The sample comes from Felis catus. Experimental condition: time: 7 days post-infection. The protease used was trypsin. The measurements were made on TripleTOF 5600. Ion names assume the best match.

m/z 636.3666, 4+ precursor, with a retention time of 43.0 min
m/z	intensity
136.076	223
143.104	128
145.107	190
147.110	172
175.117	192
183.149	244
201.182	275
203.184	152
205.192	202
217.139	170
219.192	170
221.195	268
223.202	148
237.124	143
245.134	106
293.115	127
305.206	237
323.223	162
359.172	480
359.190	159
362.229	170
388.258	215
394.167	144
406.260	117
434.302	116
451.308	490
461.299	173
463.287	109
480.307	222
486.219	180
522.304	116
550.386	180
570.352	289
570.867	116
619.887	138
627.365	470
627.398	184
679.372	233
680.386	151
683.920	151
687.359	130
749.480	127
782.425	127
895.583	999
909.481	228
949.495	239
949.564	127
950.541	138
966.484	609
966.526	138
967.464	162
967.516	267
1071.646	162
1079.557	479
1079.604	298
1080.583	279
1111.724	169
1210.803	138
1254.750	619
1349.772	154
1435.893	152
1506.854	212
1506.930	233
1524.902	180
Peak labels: [(175.117, "y1 +R"), (679.372, "y5"), (909.481, "y7 +ET"), (966.484, "y8 +G"), (1079.557, "y9 +L"), (406.260, "b1 +[+304.2054]-T"), (463.287, "b2 +G"), (895.583, "b3 +K[+304.2054]"), (570.352, "b5²⁺ +PF"), (627.365, "b6²⁺ +N"), (359.172, "internal-PFN"), (136.076, "Y immonium")]
Match: [+304.2054]-TGK[+304.2054]PFNPLLGETYELVR
Posterior probability: 99%
Modified residues: an iTRAQ 8-plex tag on the N-terminus and an iTRAQ 8-plex tag on K3; Mass error: -1.7 ppm; Intensity explained: 31%; Bond coverage: 10 of 16; Species: Felis catus; Observed mass: 2541.437 Da